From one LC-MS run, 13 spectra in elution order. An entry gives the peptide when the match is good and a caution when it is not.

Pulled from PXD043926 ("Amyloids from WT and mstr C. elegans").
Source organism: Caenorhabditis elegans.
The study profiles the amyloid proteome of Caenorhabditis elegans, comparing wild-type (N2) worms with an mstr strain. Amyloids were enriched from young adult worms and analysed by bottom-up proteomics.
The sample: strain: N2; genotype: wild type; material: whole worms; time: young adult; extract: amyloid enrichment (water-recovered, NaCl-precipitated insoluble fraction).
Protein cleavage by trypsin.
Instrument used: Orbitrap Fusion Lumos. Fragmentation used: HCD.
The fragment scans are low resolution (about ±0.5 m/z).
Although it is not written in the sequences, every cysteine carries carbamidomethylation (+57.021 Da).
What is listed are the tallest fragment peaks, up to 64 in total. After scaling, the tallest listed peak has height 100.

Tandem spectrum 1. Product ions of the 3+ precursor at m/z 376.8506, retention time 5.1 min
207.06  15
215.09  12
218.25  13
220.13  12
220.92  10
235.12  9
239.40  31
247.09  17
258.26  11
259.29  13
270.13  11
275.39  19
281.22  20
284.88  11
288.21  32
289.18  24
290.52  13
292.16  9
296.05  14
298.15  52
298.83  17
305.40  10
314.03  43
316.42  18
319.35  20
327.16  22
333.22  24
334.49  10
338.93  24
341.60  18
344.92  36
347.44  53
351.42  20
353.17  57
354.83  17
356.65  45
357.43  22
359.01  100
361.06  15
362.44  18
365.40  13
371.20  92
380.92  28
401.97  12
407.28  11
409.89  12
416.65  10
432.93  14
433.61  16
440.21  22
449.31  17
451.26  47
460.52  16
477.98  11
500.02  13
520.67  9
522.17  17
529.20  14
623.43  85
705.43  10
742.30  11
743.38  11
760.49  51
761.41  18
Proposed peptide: ACHHTAYIR
Match probability: 99%
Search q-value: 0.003
Residues the ladder does not order: T5-A6
Peak identities:
  288.21 y2
  371.20 precursor-H2O+++
  380.92 y6++
  449.31 y7++
  451.26 y3
  477.98 b8++
  529.20 y8++
  623.43 y5
  760.49 y6
  761.41 y6 13C

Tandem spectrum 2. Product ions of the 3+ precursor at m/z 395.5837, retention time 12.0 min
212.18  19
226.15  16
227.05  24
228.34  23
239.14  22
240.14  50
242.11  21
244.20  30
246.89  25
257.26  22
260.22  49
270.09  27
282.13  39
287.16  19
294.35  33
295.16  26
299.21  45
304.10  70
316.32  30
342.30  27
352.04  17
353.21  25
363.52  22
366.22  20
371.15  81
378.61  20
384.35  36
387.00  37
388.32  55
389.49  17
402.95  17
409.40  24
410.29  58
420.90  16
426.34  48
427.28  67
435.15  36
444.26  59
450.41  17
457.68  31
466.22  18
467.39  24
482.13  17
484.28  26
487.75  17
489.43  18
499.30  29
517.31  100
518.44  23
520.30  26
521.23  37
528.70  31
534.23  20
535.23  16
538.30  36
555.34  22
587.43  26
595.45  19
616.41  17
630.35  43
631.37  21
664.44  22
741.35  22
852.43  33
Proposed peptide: KAVQQLEKIK
Match probability: 99%
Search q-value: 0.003
Residues the ladder does not order: A2-V3, I9-K10
Peak identities:
  260.22 y2
  299.21 b3
  388.32 y3
  389.49 y3 13C
  410.29 b4-NH3
  427.28 b4
  444.26 y7++
  499.30 y4-H2O
  517.31 y4
  518.44 y4 13C
  528.70 y9++
  555.34 b5
  630.35 y5
  631.37 y5 13C

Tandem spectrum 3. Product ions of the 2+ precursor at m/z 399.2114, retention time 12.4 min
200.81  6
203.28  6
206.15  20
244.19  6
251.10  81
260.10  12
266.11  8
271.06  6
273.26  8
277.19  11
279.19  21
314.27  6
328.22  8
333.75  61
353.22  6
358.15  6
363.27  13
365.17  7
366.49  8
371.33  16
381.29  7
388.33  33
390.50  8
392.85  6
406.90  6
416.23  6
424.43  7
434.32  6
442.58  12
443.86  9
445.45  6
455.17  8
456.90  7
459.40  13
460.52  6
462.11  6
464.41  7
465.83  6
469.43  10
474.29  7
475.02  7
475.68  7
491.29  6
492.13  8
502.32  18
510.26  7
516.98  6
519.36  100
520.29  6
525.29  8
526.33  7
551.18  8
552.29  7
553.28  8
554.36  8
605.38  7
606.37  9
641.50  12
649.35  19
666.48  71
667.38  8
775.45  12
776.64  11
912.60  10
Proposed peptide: unidentified

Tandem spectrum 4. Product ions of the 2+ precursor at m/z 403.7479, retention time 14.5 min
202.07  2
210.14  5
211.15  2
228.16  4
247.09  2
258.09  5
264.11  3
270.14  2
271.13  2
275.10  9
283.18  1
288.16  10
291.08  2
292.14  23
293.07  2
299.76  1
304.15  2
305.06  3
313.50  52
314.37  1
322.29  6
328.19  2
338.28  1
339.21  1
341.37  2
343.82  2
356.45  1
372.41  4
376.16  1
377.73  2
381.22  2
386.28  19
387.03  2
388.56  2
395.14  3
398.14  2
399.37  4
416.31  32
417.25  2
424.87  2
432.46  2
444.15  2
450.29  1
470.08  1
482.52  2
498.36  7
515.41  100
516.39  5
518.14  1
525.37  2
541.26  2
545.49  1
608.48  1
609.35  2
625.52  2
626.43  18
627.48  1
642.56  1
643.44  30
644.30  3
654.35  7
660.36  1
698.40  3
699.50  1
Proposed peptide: none found

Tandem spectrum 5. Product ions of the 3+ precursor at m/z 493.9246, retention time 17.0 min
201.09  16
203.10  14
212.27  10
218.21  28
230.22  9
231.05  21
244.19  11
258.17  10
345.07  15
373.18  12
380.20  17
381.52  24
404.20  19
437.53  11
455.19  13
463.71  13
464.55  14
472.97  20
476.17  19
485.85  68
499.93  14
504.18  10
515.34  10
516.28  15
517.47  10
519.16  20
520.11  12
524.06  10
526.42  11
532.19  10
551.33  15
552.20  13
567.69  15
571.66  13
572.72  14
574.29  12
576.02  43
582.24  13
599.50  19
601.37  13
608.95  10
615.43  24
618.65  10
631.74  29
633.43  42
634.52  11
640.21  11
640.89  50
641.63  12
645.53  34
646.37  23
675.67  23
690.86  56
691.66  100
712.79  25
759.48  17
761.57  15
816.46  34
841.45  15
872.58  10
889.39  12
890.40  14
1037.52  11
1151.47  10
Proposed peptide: VTENFQKTQWAK
Match probability: 99%
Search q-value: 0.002
Residues the ladder does not order: A11-K12
Peak identities:
  201.09 b2
  218.21 y2
  381.52 y6++
  404.20 y3
  515.34 y4-NH3
  519.16 y8++
  532.19 y4
  574.29 b5-NH3
  576.02 y9++
  615.43 y5-H2O
  633.43 y5
  634.52 y5 13C
  690.86 y11++
  761.57 y6
  889.39 y7

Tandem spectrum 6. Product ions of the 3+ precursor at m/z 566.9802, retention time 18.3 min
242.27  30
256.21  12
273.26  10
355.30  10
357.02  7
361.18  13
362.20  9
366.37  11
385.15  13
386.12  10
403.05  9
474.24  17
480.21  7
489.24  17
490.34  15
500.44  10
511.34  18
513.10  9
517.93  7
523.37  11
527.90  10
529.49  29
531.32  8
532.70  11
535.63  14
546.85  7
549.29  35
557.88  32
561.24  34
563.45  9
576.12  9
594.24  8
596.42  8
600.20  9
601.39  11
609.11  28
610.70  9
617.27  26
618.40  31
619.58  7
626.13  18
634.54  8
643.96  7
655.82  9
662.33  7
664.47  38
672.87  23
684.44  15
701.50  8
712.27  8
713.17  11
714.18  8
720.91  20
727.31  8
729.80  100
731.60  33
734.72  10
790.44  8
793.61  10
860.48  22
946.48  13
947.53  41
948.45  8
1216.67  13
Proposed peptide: LKLQFSNELDHAKR
Match probability: 85%
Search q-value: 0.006
Residues the ladder does not order: S6-L9, H11-R14
Peak identities:
  242.27 b2 or b4++
  256.21 y4++
  355.30 b3
  511.34 y4
  535.63 y9++
  561.24 precursor-H2O+++
  609.11 y10++
  626.13 y5
  672.87 y11++
  729.80 y12++
  793.61 y13++
  1216.67 y10

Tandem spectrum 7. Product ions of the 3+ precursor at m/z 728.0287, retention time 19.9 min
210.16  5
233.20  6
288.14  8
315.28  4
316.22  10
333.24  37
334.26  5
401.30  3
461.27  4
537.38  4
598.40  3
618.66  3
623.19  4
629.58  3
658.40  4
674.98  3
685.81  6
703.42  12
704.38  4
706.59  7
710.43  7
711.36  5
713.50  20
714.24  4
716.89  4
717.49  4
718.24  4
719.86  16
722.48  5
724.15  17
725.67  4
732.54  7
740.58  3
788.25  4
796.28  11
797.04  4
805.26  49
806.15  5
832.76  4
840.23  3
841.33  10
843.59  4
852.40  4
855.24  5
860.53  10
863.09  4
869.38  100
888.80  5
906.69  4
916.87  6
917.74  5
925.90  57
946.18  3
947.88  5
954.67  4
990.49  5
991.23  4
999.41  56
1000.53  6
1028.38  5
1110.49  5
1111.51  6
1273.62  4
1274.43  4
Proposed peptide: GQFLGAPTHYDYENKKWK
Match probability: 98%
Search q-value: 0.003
Residues the ladder does not order: G1-Q2, F3-L4, G5-A6, P7-H9, D11-E13, N14-K15, K16-K18
Peak identities:
  288.14 b6++
  316.22 y2-NH3 or b3-NH3
  333.24 y2 or b3
  461.27 y3
  703.42 y5
  704.38 y5 13C
  740.58 b13++
  796.28 y12-H2O++ or y12-NH3++
  805.26 y12++
  869.38 y14++
  925.90 y15++ or b16++
  999.41 y16++
  1110.49 y8
  1273.62 y9

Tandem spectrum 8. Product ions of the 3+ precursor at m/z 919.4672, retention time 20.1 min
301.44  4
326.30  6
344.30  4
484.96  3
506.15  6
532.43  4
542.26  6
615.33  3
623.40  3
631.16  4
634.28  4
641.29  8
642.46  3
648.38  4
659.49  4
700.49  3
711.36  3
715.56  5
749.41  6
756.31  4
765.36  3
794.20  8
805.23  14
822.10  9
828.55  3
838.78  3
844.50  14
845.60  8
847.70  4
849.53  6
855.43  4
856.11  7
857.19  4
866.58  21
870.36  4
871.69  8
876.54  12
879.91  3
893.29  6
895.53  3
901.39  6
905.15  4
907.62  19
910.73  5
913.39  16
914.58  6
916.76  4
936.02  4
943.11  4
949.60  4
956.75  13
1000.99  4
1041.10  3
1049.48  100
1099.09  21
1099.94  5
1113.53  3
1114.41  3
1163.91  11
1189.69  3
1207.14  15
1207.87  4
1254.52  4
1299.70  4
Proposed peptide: unidentified

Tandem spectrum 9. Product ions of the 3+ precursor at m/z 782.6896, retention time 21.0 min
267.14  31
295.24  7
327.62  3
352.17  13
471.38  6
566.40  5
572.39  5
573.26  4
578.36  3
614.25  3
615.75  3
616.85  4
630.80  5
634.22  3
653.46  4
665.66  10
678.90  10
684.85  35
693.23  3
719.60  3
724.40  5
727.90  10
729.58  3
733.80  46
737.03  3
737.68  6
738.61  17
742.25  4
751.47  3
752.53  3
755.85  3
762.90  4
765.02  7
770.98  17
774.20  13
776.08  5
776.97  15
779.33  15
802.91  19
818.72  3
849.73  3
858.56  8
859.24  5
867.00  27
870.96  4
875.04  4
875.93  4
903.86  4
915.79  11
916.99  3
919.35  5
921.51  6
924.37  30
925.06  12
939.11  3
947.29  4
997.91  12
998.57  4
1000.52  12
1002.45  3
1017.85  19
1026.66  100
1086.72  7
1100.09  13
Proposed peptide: FFGFDQESKEYNAEAHRDR
Match probability: 99%
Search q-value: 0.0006
Residues the ladder does not order: S8-R19
Peak identities:
  267.14 a2
  295.24 b2
  352.17 b3
  614.25 b5
  665.66 y16+++
  684.85 y17+++
  724.40 b6-H2O
  733.80 y18+++
  738.61 y12++
  742.25 b6
  776.97 precursor-H2O+++
  802.91 y13++
  867.00 y14++
  924.37 y15++
  997.91 y16++
  1026.66 y17++
  1100.09 y18++

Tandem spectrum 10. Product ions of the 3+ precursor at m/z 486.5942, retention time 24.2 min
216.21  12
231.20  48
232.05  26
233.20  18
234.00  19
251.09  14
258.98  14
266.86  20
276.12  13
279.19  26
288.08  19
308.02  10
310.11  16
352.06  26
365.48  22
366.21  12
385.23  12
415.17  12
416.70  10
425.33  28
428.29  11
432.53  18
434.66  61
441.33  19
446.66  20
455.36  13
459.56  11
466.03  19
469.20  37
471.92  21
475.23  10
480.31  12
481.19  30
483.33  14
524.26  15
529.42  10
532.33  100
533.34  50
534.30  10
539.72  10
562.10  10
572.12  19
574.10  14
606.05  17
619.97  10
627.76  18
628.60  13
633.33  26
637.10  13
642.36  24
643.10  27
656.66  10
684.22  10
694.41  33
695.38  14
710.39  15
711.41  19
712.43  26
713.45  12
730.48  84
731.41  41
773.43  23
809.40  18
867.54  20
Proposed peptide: WEFKHPTPFLR
Match probability: 90%
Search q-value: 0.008
Residues the ladder does not order: W1-E2, F3-K4, P8-L10
Peak identities:
  288.08 y2 or a2
  434.66 y7++
  532.33 y4
  572.12 y9++
  633.33 y5
  642.36 b10++
  730.48 y6
  731.41 y6 13C
  867.54 y7

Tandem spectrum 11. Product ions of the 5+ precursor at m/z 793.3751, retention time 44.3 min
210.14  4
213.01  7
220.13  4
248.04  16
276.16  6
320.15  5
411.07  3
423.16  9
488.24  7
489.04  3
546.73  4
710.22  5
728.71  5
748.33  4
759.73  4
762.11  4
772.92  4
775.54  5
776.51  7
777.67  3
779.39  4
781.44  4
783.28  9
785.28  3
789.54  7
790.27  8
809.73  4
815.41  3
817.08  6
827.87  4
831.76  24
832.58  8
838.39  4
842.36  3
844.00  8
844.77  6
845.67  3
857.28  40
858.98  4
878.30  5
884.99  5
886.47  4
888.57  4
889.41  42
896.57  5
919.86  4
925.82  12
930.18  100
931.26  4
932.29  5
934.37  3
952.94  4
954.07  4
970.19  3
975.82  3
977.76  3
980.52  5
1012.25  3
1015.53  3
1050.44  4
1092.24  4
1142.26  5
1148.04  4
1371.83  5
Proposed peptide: SCYETGERPEIESELAFESFRDILEMPDKVETR
Match probability: 70%
Peak identities:
  220.13 a2
  248.04 b2
  276.16 y2
  411.07 b3
  423.16 y7++
  1092.24 y18++

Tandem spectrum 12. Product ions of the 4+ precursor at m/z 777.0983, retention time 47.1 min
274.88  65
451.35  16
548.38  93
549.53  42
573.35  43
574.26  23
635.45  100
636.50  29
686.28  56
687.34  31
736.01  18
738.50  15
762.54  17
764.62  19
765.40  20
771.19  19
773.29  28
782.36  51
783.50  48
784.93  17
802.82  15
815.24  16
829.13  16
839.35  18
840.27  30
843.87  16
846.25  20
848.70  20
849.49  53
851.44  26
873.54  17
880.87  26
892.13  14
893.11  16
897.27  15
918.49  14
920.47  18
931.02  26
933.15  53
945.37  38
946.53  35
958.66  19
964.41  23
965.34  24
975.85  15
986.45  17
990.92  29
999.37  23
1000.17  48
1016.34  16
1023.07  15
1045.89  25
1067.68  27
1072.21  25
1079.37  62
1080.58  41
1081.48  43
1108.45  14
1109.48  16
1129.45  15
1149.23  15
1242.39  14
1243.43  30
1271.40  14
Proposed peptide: RDWDLYDDYWYDKYYYFSPLYR
Match probability: 99%
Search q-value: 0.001
Residues the ladder does not order: R1-D4, W10-Y14, L20-R22
Peak identities:
  274.88 y4++
  451.35 y3
  548.38 y4
  549.53 y4 13C
  573.35 b4
  635.45 y5
  636.50 y5 13C
  686.28 b5
  687.34 b5 13C
  765.40 y6-NH3
  782.36 y6
  839.35 y12++ or y18-H2O+++
  849.49 b6
  945.37 y7
  964.41 b7
  999.37 b14++
  1079.37 b8
  1108.45 y8
  1129.45 y16++
  1242.39 b9

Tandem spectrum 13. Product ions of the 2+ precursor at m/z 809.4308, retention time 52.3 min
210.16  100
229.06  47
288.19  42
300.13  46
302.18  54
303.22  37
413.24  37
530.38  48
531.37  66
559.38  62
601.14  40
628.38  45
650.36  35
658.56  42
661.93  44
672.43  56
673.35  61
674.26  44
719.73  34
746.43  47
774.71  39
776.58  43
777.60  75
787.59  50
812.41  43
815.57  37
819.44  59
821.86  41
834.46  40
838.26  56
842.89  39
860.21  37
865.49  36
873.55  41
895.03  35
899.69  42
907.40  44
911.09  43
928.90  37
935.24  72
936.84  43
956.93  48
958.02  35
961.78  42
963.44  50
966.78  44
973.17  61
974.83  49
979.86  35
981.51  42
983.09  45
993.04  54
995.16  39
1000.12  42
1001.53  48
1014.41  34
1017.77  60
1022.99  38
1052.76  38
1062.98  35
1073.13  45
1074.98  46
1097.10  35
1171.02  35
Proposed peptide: none found